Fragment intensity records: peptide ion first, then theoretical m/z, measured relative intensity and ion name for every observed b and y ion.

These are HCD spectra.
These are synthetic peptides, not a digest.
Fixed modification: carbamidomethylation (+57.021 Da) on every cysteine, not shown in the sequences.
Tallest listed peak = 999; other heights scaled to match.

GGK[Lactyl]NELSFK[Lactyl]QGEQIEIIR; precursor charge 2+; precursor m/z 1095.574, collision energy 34
175.119 (357) (y1)
288.203 (145) (y2)
315.166 (517) (b3)
401.287 (183) (y3)
429.209 (56) (b4)
530.330 (297) (y4)
558.252 (227) (b5)
643.414 (91) (y5)
671.336 (55) (b6)
771.472 (226) (y6)
900.515 (62) (y7)
957.536 (719) (y8)
1085.595 (565) (y9)
1285.711 (737) (y10)
1432.779 (515) (y11)
1519.812 (999) (y12)
1632.896 (332) (y13)
1761.938 (57) (y14)

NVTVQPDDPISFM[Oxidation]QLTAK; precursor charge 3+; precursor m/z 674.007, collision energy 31
147.113 (455) (y1)
214.119 (999) (b2)
218.150 (291) (y2)
315.166 (322) (b3)
319.198 (430) (y3)
354.191 (135) (y6++)
414.235 (526) (b4)
427.726 (221) (y7++)
432.282 (78) (y4)
542.293 (572) (b5)
560.340 (123) (y5)
576.310 (129) (y10++)
691.337 (30) (y12++)
707.376 (278) (y6)
739.863 (99) (y13++)
803.893 (28) (y14++)
854.444 (292) (y7)
869.400 (171) (b8)
941.476 (464) (y8)
966.453 (39) (b9)
1079.537 (119) (b10)
1151.613 (123) (y10)
1166.569 (17) (b11)

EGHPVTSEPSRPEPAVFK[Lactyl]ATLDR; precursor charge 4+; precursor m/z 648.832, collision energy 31
175.119 (528) (y1)
187.071 (72) (b2)
288.161 (36) (y5++)
290.146 (170) (y2)
324.130 (453) (b3)
341.194 (29) (y8+++)
388.219 (109) (y6++)
403.230 (235) (y3)
419.190 (12) (b8++)
461.753 (147) (y7++)
504.278 (618) (y4)
511.287 (36) (y8++)
520.251 (32) (b5)
575.315 (999) (y5)
589.283 (6) (b11++)
621.299 (121) (b6)
673.337 (15) (b18+++)
702.331 (158) (b13++)
708.331 (23) (b7)
708.380 (23) (y12++)
730.699 (33) (b20+++)
750.857 (11) (b14++)
775.431 (219) (y6)
786.376 (797) (b15++)
835.910 (360) (b16++)
837.374 (108) (b8)
909.444 (266) (b17++)
922.499 (270) (y7)
934.427 (14) (b9)
1021.568 (23) (y8)
1095.545 (46) (b20++)
1403.655 (4) (b13)

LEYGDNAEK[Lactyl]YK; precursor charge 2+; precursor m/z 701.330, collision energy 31
147.113 (202) (y1)
243.134 (999) (b2)
310.176 (204) (y2)
406.197 (29) (b3)
412.711 (10) (y6++)
463.219 (20) (b4)
498.735 (5) (y8++)
510.292 (326) (y3)
578.246 (11) (b5)
580.267 (102) (y9++)
628.278 (4) (b10++)
639.335 (240) (y4)
644.788 (4) (y10++)
692.289 (6) (b6)
710.372 (184) (y5)
763.326 (11) (b7)
824.415 (218) (y6)
892.368 (7) (b8)
939.442 (221) (y7)
996.463 (644) (y8)
1092.484 (2) (b9)
1159.527 (627) (y9)
1288.569 (83) (y10)

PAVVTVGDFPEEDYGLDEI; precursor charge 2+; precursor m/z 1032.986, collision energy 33
132.102 (76) (y1)
169.097 (607) (b2)
261.145 (58) (y2)
268.166 (999) (b3)
367.234 (473) (b4)
376.171 (58) (y3)
468.282 (265) (b5)
546.277 (79) (y5)
567.350 (90) (b6)
624.372 (45) (b7)
709.340 (41) (y6)
739.398 (310) (b8)
886.467 (199) (b9)
1112.562 (36) (b11)
1179.505 (54) (y10)
1241.605 (18) (b12)
1356.632 (145) (b13)